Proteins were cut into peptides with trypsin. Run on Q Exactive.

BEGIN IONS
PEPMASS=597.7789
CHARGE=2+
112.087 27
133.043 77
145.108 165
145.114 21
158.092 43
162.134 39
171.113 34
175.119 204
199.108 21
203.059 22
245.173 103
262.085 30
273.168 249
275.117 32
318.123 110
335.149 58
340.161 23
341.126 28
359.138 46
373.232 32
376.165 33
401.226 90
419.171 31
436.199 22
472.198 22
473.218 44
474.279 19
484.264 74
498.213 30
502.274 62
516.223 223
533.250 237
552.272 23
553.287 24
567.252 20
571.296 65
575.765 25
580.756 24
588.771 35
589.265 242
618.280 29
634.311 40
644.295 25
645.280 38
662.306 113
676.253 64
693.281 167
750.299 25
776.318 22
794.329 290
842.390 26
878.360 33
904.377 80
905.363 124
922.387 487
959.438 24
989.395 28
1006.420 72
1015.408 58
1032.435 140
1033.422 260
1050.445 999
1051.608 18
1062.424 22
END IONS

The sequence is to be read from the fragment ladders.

The precursor is at m/z 597.7789, its charge is 2+, and its neutral mass is 1193.543 Da.

Take water plus a proton (19.018) as the start and read the y series from the C-terminus:
y1 175.119: +156.101 = R
y2 335.149: +160.030 = C(+57.02)
y3 436.199: +101.050 = T
y4 533.250: +97.051 = P
y5 693.281: +160.031 = C(+57.02)
y6 794.329: +101.048 = T
y7 922.387: +128.058 = Q
Gap between the last y ion and the whole peptide (MH+): 272.16 = Q with the terminal +144.10

b-ion series, N-terminus onward, starting at 1.007 (a proton):
b1 273.168: +272.161 = Q with the terminal +144.10
b2 401.226: +128.058 = Q
b3 502.274: +101.048 = T
b4 662.306: +160.032 = C(+57.02)

Calculated mass 1193.540 Da; matched peptide [+144.1021]-QQTC[+57.0215]PTC[+57.0215]R.

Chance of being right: 99%
Peak assignments:
175.119 → y1
335.149 → y2
436.199 → y3
533.250 → y4
693.281 → y5
794.329 → y6
922.387 → y7
273.168 → b1
401.226 → b2
502.274 → b3
662.306 → b4
158.092 → y1-17
318.123 → y2-17
419.171 → y3-17
516.223 → y4-17
676.253 → y5-17
776.318 → y6-18
904.377 → y7-18
905.363 → y7-17
484.264 → b3-18
644.295 → b4-18
645.280 → b4-17
842.390 → b6-18
245.173 → a1
373.232 → a2
474.279 → a3
634.311 → a4
588.771 → parent-18^2
589.265 → parent-17^2
171.113 → int. PT-28
199.108 → int. PT
262.085 → int. TC[+57.0215]
341.126 → int. TC[+57.0215]P-18
359.138 → int. TC[+57.0215]P
112.087 → imm(R-17)
133.043 → imm(C(cam))
145.108 → intact tag